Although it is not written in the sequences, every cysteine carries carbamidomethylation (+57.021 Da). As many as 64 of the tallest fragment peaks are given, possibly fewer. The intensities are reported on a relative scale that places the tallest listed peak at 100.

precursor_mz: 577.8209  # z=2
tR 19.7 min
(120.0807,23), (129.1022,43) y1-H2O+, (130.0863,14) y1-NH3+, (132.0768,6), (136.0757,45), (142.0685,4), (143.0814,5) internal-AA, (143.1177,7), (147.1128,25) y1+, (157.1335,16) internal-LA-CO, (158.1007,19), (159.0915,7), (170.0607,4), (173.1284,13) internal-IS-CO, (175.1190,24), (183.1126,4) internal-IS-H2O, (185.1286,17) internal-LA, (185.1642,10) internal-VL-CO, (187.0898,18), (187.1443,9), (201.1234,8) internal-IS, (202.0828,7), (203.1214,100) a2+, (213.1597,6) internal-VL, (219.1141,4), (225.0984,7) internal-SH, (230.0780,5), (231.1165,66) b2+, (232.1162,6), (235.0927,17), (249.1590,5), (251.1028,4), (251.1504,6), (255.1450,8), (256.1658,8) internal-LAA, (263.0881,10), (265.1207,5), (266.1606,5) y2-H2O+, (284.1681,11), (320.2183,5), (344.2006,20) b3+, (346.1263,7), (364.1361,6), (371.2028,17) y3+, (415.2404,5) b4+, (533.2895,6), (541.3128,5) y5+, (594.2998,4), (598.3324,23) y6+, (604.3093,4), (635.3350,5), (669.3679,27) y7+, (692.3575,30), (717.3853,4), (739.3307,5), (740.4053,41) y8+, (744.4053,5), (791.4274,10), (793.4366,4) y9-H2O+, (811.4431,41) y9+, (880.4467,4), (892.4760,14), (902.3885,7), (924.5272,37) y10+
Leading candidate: MVLAAAGGISHK (99%)
Molecular formula: C50H87N15O14S; Precursor error: -0.4 ppm; Matched intensity: 60%; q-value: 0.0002; Observed mass: 1153.627 Da

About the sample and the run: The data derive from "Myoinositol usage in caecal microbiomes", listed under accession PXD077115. The specimen is from Gallus gallus. The sample: material: enrichment culture cell pellet from caecal digesta; treatment: 13C-labelled myo-inositol, 1 mM; dose: 1 mM; time: 8 hour incubation; medium: anaerobic minimal medium, 39 °C. The proteins were cleaved with trypsin. The spectra come from Q Exactive HF, and fragmentation was by HCD.